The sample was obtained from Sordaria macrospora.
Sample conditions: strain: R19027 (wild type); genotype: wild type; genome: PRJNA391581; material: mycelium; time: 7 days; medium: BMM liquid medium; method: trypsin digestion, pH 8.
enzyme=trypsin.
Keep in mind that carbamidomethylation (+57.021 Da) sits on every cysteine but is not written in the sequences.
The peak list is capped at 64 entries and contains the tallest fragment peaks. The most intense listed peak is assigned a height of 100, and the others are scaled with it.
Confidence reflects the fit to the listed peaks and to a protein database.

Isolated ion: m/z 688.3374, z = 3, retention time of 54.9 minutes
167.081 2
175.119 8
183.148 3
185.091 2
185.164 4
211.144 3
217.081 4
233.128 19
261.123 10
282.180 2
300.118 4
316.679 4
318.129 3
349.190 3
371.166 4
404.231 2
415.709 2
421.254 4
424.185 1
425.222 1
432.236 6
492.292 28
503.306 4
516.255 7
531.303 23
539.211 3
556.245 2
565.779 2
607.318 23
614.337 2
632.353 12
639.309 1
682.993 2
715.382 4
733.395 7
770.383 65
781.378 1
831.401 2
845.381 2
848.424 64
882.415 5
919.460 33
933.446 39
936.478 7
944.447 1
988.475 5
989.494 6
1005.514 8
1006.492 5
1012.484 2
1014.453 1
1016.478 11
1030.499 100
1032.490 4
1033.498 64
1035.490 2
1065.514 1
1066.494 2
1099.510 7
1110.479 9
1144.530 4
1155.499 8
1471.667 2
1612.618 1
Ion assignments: 175.119 = y1 | 217.081 = TD internal | 233.128 = PY-CO internal | 261.123 = PY internal | 300.118 = TTD-H2O internal | 316.679 = b5^2+ | 318.129 = TTD internal | 404.231 = y3-NH3 | 415.709 = b7-H2O^2+ | 421.254 = y3 | 424.185 = PYY internal | 432.236 = b3 | 492.292 = y4 | 503.306 = a4 | 531.303 = b4 | 539.211 = PYYD internal | 565.779 = b10^2+ | 607.318 = y5 | 614.337 = b5-H2O | 632.353 = b5 | 715.382 = b6-H2O | 733.395 = b6 | 770.383 = y6 | 831.401 = b7-NH3 | 848.424 = b7 | 919.460 = b8 | 933.446 = y7 | 1005.514 = a9 | 1012.484 = y8-H2O | 1016.478 = b9-NH3 | 1030.499 = y8 | 1033.498 = b9 | 1144.530 = y9
Peptide candidates:
1. RQFVTTDANPYYDAFVR - 0.99
PTMs: none
Molecular formula: C94H135N25O28
Mass error: -0.2 ppm
Source protein: leucine--tRNA ligase (SMACR_08166, A0A8S8ZKG9)
Species: Sordaria macrospora
Precursor neutral mass: 2061.990 Da
Stretches of unproven order: R1-F3, F15-V16